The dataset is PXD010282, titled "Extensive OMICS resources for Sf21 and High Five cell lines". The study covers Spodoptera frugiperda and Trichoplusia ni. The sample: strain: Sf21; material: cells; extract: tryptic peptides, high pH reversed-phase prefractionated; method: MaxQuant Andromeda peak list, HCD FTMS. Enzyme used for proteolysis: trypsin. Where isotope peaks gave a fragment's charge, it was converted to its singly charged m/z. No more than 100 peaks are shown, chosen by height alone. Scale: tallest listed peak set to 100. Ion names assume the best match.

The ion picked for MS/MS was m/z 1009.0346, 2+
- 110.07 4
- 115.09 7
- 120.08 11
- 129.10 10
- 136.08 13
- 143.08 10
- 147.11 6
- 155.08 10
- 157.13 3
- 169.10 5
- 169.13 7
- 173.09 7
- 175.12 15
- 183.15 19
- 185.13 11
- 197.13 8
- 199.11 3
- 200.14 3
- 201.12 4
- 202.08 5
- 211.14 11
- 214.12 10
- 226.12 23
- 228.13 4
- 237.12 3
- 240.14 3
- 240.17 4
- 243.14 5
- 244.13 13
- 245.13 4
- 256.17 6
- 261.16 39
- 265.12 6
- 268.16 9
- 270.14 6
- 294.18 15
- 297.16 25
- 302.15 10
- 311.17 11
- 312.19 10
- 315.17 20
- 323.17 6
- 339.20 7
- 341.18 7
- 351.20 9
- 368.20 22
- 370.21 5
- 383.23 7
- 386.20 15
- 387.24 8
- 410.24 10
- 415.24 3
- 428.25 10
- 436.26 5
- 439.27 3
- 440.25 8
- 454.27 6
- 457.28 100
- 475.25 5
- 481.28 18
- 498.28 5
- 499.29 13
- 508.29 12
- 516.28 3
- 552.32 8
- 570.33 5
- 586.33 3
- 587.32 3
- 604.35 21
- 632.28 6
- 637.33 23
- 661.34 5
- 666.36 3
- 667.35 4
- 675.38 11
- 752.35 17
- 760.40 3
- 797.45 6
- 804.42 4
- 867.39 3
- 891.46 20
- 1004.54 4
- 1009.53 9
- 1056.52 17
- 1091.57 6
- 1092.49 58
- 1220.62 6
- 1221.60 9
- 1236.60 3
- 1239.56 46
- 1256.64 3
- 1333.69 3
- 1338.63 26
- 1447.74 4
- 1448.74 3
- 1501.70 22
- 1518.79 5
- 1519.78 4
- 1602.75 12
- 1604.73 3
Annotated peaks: {"147.11": "y1", "261.16": "y2", "457.28": "y4", "604.35": "y5", "675.38": "y6", "804.42": "y7", "891.46": "y8", "1004.54": "y9", "1091.57": "y10", "1220.62": "y11", "1333.69": "y12", "667.35": "y12^2", "1447.74": "y13", "1518.79": "y14", "143.08": "b2", "214.12": "b3", "315.17": "b4", "386.20": "b5", "499.29": "b6", "570.33": "b7", "797.45": "b9", "129.10": "y1-H2O", "243.14": "y2-H2O", "244.13": "y2-NH3", "439.27": "y4-H2O", "440.25": "y4-NH3", "587.32": "y5-NH3", "297.16": "b4-H2O", "368.20": "b5-H2O", "481.28": "b6-H2O", "552.32": "b7-H2O", "666.36": "b8-H2O", "115.09": "a2", "155.08": "int AT-H2O", "157.13": "int AL-CO", "169.13": "int PV-CO", "173.09": "int AT", "185.13": "int AL", "197.13": "int PV", "200.14": "int NL-CO", "201.12": "int SI", "228.13": "int NL", "245.13": "int FP", "256.17": "int ALA", "311.17": "int PVN", "370.21": "int ALAN", "415.24": "int AFPV", "120.08": "imm. F", "1448.74": "y13 iso1"}
Proposed sequence: AAATALANLESISEAFPVNK - almost certain
Molecular formula: C89H145N23O30
Calculated mass: 2016.0528 Da
Error: +0.9 ppm
Intensity explained: 50%
Backbone bonds with an ion: 17 of 19